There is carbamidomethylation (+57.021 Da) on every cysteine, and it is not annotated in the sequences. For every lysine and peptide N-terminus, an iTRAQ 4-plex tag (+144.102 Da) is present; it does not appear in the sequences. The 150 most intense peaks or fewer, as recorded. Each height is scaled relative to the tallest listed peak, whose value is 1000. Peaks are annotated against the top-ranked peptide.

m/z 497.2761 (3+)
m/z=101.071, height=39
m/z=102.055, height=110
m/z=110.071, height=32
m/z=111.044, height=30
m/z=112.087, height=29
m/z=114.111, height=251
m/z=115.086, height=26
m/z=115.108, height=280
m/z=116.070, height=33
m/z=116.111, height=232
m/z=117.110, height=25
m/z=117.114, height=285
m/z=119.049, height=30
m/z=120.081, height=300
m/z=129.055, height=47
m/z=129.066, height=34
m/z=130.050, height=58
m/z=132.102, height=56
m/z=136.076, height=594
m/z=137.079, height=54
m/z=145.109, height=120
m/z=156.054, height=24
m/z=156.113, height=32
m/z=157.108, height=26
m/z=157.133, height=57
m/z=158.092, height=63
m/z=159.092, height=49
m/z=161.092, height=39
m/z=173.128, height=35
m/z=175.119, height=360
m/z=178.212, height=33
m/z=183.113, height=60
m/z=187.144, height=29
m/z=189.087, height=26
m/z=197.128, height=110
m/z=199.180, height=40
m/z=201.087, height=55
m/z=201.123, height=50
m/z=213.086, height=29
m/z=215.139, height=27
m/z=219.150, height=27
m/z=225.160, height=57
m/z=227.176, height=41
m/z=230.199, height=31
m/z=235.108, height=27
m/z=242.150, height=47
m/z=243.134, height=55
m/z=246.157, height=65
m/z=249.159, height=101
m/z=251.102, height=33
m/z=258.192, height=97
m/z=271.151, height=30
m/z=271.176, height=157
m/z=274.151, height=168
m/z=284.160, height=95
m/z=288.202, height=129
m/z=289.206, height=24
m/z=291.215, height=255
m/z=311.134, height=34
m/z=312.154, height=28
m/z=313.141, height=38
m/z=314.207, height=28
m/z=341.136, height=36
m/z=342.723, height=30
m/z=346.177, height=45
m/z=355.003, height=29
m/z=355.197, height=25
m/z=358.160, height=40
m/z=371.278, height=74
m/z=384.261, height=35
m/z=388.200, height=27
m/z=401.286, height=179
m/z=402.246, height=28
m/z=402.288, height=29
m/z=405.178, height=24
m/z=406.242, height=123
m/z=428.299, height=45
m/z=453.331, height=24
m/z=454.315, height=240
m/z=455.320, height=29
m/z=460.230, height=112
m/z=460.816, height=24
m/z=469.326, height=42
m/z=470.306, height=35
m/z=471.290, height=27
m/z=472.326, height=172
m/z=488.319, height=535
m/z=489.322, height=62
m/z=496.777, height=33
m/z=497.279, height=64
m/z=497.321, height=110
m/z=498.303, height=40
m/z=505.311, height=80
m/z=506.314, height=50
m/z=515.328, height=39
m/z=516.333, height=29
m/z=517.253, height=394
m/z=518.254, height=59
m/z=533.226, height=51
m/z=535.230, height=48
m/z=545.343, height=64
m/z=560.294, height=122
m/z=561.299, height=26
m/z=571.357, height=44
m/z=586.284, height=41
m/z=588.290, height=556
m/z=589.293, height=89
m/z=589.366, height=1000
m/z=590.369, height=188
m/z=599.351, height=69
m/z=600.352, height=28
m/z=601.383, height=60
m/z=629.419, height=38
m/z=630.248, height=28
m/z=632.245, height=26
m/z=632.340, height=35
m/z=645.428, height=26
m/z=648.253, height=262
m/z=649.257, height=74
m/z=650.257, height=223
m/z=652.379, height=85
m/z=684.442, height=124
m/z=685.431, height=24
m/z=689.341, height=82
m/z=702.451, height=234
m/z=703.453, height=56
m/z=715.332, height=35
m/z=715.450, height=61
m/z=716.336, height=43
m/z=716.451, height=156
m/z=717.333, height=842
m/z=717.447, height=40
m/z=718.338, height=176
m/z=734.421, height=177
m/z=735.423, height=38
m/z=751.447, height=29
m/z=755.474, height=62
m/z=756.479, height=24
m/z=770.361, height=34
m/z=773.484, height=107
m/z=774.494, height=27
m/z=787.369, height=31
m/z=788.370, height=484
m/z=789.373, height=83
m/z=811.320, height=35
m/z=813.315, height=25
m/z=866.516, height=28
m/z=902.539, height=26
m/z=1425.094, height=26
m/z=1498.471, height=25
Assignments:
101.07: internal GA-CO
102.06: immonium E
112.09: immonium R-NH3
114.11: reporter
115.11: reporter
116.11: reporter
117.11: reporter
117.11: reporter
129.07: internal GA
145.11: intact tag
157.11: y1-H2O
158.09: y1-NH3
159.09: immonium W
161.09: internal TS-CO
173.13: internal SL-CO
175.12: y1
183.11: internal SL-H2O
187.14: internal LT-CO
189.09: internal TS
197.13: internal LT-H2O
199.18: internal LI-CO
201.09: internal AE
201.12: internal SL
215.14: internal LT
227.18: internal LI
246.16: a1
271.18: y2-NH3
274.15: b1
288.20: y2
289.21: y2 M+1
314.21: internal SLI
342.72: y6-H2O²⁺
384.26: y3-NH3
401.29: y3
402.29: y3 M+1
460.23: b2
470.31: y4-H2O
471.29: y4-NH3
488.32: y4
489.32: y4 M+1
497.28: parent³⁺
517.25: b3
518.25: b3 M+1
560.29: a4
561.30: a4 M+1
571.36: y5-H2O
588.29: b4
589.29: b4 M+1
589.37: y5
590.37: y5 M+1
684.44: y6-H2O
685.43: y6-NH3
689.34: a5
702.45: y6
703.45: y6 M+1
717.33: b5
718.34: b5 M+1
755.47: y7-H2O
756.48: y7-H2O M+1
770.36: b6-H2O
773.48: y7
774.49: y7 M+1
788.37: b6
789.37: b6 M+1
902.54: y8
Peptide call: EWGAEALTSLIR (99%)
PTMs: only the fixed ones
Precursor mass error: +0.4 ppm
Matched intensity: 61%
Bond coverage: 11 of 11
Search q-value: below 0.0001
Protein's organism: Mus musculus
Precursor neutral mass: 1488.806 Da

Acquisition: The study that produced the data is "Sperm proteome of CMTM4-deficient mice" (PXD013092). In terms of species, the sample is from Mus musculus. The sample: material: sperm; itraq mix: Cmtm4 knockout and wild type. Proteolysis was carried out with trypsin. Which instrument? Q Exactive.